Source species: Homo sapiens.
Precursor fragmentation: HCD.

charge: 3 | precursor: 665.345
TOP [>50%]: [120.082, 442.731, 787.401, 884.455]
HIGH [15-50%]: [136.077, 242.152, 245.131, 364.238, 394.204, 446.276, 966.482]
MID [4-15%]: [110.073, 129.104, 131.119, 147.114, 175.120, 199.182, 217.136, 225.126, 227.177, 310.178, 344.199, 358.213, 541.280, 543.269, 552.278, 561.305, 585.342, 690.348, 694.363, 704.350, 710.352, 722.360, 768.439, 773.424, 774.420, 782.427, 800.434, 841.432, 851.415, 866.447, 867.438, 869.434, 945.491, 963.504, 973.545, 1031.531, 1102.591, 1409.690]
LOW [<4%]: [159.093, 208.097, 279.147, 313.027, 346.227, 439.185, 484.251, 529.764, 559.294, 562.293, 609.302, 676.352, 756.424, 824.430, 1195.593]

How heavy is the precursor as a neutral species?
In daltons, 1993.013, from (m/z − 1.00728) × 3.

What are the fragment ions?
884.455 [y8], 442.731 [y8^2+], 787.401 [y7], 120.082 [imm. F], 136.077 [imm. Y], 446.276 [y4], 242.152 [b2], 394.204 [y7^2+], 245.131 [int(PF)], 1031.531 [y9], 217.136 [int(PF-28)], 800.434 [b8], 344.199 [int(PFV)], 782.427 [b8-18], 561.305 [y5], 945.491 [b9-18], 963.504 [b9], 690.348 [y6], 225.126 [b2-17], 175.120 [y1], 866.447 [y8-18], 1409.690 [y13], 585.342 [b5], 559.294 [int(PFVGGT)], 439.185 [int(PPED)]

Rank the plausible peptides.
LQPFVGGTYFPPEDGLTR
P(correct): 99%

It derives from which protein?
Spermatogenesis-associated protein 20 (SPATA20, Q8TB22), residues 174 to 191.